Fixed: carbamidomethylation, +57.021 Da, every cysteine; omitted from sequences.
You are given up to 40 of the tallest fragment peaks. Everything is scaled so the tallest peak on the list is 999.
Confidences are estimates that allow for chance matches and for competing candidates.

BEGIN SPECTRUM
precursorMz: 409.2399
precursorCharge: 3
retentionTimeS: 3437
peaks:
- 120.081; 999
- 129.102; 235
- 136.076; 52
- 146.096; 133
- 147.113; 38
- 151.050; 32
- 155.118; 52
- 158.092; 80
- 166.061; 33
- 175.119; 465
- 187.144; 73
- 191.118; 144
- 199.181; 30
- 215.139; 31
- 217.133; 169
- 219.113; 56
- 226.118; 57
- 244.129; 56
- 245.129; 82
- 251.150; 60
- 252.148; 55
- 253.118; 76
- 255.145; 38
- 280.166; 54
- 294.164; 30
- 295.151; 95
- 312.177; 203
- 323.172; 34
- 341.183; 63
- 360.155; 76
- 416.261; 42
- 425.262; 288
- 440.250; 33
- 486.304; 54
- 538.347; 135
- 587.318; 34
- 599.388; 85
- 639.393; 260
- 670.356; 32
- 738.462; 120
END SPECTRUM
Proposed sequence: (+26)-FADKVTIIHR, probability 0.85
Modifications: an acetaldehyde adduct on the N-terminus; Explained intensity: 73%; Bonds covered: 8 of 9; Protein: Thioredoxin reductase (trxB, Q73PQ4); Residues: 169-178; Observed mass: 1224.698 Da; Order taken from the database: F1-A2
Interpreted peaks:
120.081 → imm F
175.119 → y1
425.262 → y3
639.393 → y5
312.177 → y2
217.133 → a2
538.347 → y4
146.096 → a1
738.462 → y6
295.151 → y2-NH3
245.129 → b2
158.092 → y1-NH3
360.155 → b3
187.144 → internal-TI-CO
251.150 → internal-IH
244.129 → internal-DK
587.318 → b5
670.356 → b6-H2O
215.139 → internal-TI
294.164 → b5(2+)

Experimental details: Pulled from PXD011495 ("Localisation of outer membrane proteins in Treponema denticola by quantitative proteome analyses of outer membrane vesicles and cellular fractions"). The sample was taken from Treponema denticola ATCC 35405. The sample was digested using trypsin. Tandem mass spectra were obtained on Q Exactive.